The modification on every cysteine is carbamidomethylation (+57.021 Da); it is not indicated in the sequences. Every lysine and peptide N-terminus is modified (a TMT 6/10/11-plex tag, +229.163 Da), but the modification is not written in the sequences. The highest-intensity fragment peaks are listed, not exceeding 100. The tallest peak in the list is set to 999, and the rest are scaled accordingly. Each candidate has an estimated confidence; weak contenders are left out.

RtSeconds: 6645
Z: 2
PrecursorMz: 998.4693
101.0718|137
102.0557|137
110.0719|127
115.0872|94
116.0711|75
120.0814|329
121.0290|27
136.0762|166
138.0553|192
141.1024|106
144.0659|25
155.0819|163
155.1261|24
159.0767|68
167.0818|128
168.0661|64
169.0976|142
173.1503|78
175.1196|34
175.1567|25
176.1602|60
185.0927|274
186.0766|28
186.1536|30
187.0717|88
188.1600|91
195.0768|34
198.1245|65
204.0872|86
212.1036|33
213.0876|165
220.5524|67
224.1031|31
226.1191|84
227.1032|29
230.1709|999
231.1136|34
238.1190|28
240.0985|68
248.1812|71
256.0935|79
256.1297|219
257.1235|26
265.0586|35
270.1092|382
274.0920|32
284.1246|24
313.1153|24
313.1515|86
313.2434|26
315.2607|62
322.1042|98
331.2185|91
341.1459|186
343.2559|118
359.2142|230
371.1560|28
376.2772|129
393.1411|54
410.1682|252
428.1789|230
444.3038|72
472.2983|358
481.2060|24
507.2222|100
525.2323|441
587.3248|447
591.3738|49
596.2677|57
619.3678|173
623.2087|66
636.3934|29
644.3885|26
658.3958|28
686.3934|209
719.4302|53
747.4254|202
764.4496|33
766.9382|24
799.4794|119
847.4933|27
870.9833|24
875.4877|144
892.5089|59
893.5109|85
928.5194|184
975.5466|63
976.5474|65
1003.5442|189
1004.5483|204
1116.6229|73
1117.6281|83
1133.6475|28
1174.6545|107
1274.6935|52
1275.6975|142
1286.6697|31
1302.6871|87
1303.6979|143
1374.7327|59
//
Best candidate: LEFQQQLGEAPGDAS(ph)P (99%)
PTMs: phosphorylation on S15 | Formula: C81[13C]4H132N20[15N]O32P | Calculated monoisotopic mass: 1994.9189 Da | Error: +2.6 ppm | Species: Mus musculus | Precursor neutral mass: 1994.924 Da | Residues whose order the peaks leave open: G8-E9, P11-S15
Assigned peaks:
m/z 101.0718: Q immonium
m/z 102.0557: E immonium
m/z 116.0711: y1
m/z 120.0814: F immonium
m/z 185.0927: y2-H3PO4
m/z 226.1191: int. APG
m/z 230.1709: cleaved tag
m/z 256.1297: y3-H3PO4
m/z 265.0586: y2-H2O
m/z 270.1092: int. PGD
m/z 315.2607: a1
m/z 341.1459: int. APGD
m/z 343.2559: b1
m/z 371.1560: y4-H3PO4
m/z 428.1789: y5-H3PO4
m/z 444.3038: a2
m/z 472.2983: b2
m/z 525.2323: y6-H3PO4
m/z 591.3738: a3
m/z 596.2677: y7-H3PO4
m/z 619.3678: b3
m/z 623.2087: y6
m/z 719.4302: a4
m/z 747.4254: b4
m/z 847.4933: a5
m/z 875.4877: b5
m/z 975.5466: a6
m/z 976.5474: a6 isotope
m/z 1003.5442: b6
m/z 1004.5483: b6 isotope
m/z 1116.6229: b7
m/z 1117.6281: b7 isotope
m/z 1274.6935: a9
m/z 1302.6871: b9

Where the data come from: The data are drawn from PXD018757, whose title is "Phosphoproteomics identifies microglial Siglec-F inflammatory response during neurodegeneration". The biological source of the sample is Mus musculus. Experimental condition: method: TMT labelled, phosphopeptide enrichment, LC-MS/MS. Digest: trypsin. Frag. method: HCD.